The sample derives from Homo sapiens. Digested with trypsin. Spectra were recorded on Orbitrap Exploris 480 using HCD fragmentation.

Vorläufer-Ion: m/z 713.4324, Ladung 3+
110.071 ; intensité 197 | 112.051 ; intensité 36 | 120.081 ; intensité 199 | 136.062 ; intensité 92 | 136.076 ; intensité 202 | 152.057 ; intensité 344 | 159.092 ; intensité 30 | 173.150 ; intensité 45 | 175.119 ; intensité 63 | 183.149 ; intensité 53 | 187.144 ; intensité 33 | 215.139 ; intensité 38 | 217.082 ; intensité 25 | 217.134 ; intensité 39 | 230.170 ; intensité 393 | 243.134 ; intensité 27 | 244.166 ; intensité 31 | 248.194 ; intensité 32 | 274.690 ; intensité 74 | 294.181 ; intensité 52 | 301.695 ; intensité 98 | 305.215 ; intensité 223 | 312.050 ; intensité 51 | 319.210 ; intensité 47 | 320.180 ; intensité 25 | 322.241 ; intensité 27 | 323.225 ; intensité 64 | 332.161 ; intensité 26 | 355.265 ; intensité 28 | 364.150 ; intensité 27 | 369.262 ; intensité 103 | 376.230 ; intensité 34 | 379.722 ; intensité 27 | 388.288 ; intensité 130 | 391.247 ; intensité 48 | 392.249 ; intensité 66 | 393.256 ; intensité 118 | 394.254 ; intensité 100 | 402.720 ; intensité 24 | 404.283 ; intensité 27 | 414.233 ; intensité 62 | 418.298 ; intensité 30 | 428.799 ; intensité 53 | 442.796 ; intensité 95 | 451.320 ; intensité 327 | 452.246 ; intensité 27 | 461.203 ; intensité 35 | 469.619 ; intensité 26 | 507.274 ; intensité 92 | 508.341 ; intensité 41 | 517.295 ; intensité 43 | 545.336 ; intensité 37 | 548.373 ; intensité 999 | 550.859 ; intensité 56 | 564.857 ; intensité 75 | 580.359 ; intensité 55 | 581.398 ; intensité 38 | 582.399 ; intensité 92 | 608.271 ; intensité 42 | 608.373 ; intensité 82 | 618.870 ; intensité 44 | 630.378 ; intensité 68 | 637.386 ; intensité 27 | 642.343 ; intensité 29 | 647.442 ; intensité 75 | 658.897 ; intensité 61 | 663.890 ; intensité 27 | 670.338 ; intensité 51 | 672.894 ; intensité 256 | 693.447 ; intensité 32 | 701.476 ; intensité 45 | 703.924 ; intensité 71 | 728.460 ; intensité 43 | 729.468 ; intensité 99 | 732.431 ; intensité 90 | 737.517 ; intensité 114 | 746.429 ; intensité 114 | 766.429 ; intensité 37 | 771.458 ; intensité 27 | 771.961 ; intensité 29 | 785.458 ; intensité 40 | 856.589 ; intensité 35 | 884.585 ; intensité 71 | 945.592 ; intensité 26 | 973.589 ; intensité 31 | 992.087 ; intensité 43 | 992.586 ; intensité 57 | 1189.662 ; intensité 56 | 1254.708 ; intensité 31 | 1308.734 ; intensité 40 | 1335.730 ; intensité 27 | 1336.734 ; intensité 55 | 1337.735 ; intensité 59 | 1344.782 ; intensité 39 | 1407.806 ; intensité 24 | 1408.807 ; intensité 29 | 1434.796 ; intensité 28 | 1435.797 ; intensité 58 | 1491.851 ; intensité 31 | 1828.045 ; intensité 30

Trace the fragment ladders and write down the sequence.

The precursor sits at m/z 713.4324 with charge 3+, so the neutral mass is 2137.275 Da.

y series, reading in from the C-terminus, initial value water plus a proton (19.018):
y1 451.320: +432.302 = K(+304.21)
y2 548.373: +97.053 = P
y3 647.442: +99.069 = V
y? 1254.708: +607.266 = a gap (residues unknown)
Step from the final y ion to the whole peptide (MH+): 883.57 = perhaps F + K(+304.21), after taking off the terminal +304.21 (order unknown)

Reading from the N-terminal end, the b series starts at a proton (1.007):
b1 737.517: +736.510 = K(+304.21) with the terminal +304.21
b2 884.585: +147.068 = F
b? 1344.782: +460.197 = a gap (residues unknown)
b? 1491.851: +147.069 = F
Beyond the last b ion, up to the whole peptide (MH+, less water): 628.42 = a gap (residues unknown)

These steps get as far as [TMTpro]-K[TMTpro]F<460.197>FVPK[TMTpro], leaving the gaps open.

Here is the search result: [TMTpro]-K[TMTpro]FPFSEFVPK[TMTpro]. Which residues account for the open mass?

The gap of 460.197 is PFSE, calculated 460.196.
Its calculated mass is 2137.276 Da, and the precursor gives 2137.275.

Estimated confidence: 0.99
Fragment ions: 548.373: y2, 451.320: y1, 672.894: b6^2, 305.215: tag ion, 120.081: imm. F, 746.429: b7^2, 737.517: b1, 369.262: b1^2, 442.796: b2^2, 608.373: b5^2, 647.442: y3, 564.857: b4^2, 274.690: y2^2, 884.585: b2, 608.271: PFSEF internal, 1344.782: b6, 856.589: a2, 461.203: PFSE internal, 1491.851: b7, 1254.708: y8, 663.890: b6-H2O^2, 364.150: FSE internal, 332.161: PFS internal